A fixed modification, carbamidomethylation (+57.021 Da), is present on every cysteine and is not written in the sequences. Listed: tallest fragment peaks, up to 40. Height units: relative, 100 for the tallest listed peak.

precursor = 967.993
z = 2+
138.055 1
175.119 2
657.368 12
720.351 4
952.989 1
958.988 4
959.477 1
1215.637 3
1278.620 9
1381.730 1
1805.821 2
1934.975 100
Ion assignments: 175.119: y1 +R, 657.368: y6, 1215.637: y12, 720.351: b7, 1278.620: b13, 958.988: parent-18(2+), 959.477: parent-17(2+), 1934.975: parent
Interpretation: SSPVVIDASTAIDAPSNLR, carrying a sodium ion in place of a proton (+21.982 Da) at an undetermined site - 0.40

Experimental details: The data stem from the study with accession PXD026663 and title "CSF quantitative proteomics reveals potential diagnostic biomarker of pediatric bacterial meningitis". Taxon: Homo sapiens. The sample: material: cerebrospinal fluid. Protein digestion was performed with trypsin. MS used: Q Exactive. Where isotope peaks gave a fragment's charge, it was converted to its singly charged m/z.